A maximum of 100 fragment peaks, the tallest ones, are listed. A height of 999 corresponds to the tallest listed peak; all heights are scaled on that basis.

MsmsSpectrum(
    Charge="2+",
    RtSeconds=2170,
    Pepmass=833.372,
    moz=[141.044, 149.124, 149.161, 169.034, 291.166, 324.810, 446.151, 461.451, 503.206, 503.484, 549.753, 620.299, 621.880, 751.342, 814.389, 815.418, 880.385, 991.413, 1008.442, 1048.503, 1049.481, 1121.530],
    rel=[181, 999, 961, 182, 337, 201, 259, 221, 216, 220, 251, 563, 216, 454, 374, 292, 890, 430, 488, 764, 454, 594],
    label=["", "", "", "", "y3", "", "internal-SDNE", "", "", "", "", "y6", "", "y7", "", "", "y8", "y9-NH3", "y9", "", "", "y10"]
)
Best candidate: VSDNELQEMSNQGSK
Certainty: 90%
Monoisotopic mass: 1664.7312 Da | Share of listed intensity explained: 42% | Bonds covered: 6 of 14 | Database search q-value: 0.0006 | From protein: Clusterin (CLU, P10909) | Position in protein: 26-40 | Species: Homo sapiens | Precursor neutral mass: 1664.729 Da

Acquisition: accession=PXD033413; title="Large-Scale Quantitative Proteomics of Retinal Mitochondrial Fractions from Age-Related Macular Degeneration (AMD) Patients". In terms of species, the sample is from Homo sapiens. Cleaved with trypsin. What were the spectra measured on? Orbitrap Fusion Lumos.